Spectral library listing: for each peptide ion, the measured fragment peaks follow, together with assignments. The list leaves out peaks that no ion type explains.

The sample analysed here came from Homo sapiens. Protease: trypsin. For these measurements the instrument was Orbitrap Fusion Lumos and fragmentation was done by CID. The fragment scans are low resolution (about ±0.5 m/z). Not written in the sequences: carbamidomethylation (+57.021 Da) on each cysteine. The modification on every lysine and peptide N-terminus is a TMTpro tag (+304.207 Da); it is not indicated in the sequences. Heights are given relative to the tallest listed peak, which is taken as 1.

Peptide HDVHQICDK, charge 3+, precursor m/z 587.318
mz:461.46 intensity:0.566 ann:b5^2+
mz:517.84 intensity:0.468 ann:b6^2+
mz:557.30 intensity:0.816 ann:b2
mz:566.41 intensity:0.747 ann:y2
mz:581.46 intensity:0.601 ann:prec-H2O^3+
mz:598.00 intensity:0.235 ann:b7^2+
mz:602.38 intensity:1.000 ann:y7^2+
mz:655.35 intensity:0.267 ann:b8^2+
mz:726.40 intensity:0.249 ann:y3
mz:839.52 intensity:0.188 ann:y4
Est. probability: 0.95

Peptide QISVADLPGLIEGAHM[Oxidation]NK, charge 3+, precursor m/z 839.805
mz:451.42 intensity:0.686 ann:y1
mz:565.45 intensity:0.421 ann:y2
mz:712.23 intensity:0.793 ann:y3
mz:732.46 intensity:0.320 ann:b4
mz:744.24 intensity:1.000 ann:y11^2+
mz:800.34 intensity:0.754 ann:y12^2+
mz:918.46 intensity:0.940 ann:b6
mz:919.54 intensity:0.350 ann:b6 iso1
mz:1031.61 intensity:0.791 ann:b7
mz:1032.67 intensity:0.559 ann:b7 iso1
Est. probability: 0.99

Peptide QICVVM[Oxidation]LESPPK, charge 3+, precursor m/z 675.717
mz:274.90 intensity:0.071 ann:y2^2+
mz:323.37 intensity:0.898 ann:y3^2+
mz:366.96 intensity:0.150 ann:y4^2+
mz:451.39 intensity:0.267 ann:y1
mz:526.49 intensity:0.400 ann:b6^2+
mz:548.54 intensity:0.225 ann:y2
mz:582.99 intensity:0.519 ann:b7^2+
mz:645.38 intensity:1.000 ann:y3
mz:646.44 intensity:0.266 ann:y3 iso1
mz:647.58 intensity:0.934 ann:b8^2+
mz:669.82 intensity:0.553 ann:prec-H2O^3+
mz:691.22 intensity:0.826 ann:b9^2+
mz:730.37 intensity:0.074 ann:b10-H2O^2+
mz:732.38 intensity:0.332 ann:y4
mz:733.47 intensity:0.070 ann:y4 iso1
mz:861.52 intensity:0.139 ann:y5
mz:904.51 intensity:0.092 ann:b5
mz:1051.38 intensity:0.088 ann:b6
mz:1380.73 intensity:0.183 ann:b9
mz:1381.66 intensity:0.187 ann:b9 iso1
Est. probability: 0.99